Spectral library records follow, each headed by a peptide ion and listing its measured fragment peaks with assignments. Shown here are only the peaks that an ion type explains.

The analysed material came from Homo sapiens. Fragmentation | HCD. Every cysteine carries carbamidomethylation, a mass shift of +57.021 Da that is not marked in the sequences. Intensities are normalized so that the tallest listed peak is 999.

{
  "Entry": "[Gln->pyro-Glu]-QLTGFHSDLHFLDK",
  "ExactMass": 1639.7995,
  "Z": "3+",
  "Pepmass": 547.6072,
  "peak_mz": [120.0806,129.1021,130.0861,147.1127,197.1284,225.1232,251.1500,257.1395,262.1394,285.1341,308.1604,326.1704,330.1786,340.1247,365.1815,375.2235,383.1927,386.7210,453.2084,513.2451,522.2914,530.2618,556.2794,560.2624,658.3263,659.3515,667.3198,869.3784,974.4911,982.4627],
  "relInt": [396,610,545,551,999,216,166,168,832,290,245,276,382,243,238,421,156,196,321,225,708,246,511,211,165,338,213,601,338,285],
  "annotation": ["immonium F","y1-H2O","y1-NH3","y1","a2","b2","int. LH","int. FH-CO","y2","int. FH","b3-H2O","b3","y5^2","int. HSD","b4-H2O","y3","b4","y6^2","int. HSDL","int. DLHF","y4","b5","y9^2","b10^2","y11^2","y5","b6","b8","y8","b9"]
}
How sure: 0.99

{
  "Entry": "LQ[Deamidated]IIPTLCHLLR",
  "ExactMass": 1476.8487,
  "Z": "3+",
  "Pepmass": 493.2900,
  "peak_mz": [110.0719,171.1130,175.1195,181.0975,199.1081,199.1810,215.1396,225.1238,227.1756,243.1344,251.1504,288.2040,294.1813,312.1922,349.6905,356.2184,401.2888,406.2354,447.7537,456.7595,496.2797,505.2849,538.3472,561.8275,698.3779,811.4599,912.5097,992.5408,1009.5630],
  "relInt": [162,153,149,105,134,285,778,43,97,874,41,100,69,40,44,128,73,73,45,108,73,999,144,98,229,245,240,41,574],
  "annotation": ["immonium H","int. PT-CO","y1","int. PT-H2O","int. PT","int. II-CO","a2","b2-H2O","int. II","b2","int. HL","y2","int. IPT-H2O","int. IPT","y5^2","b3","y3","y6^2","y7-H2O^2","y7^2","y8-H2O^2","y8^2","y4","y9^2","y5","y6","y7","y8-NH3","y8"]
}
How sure: 0.99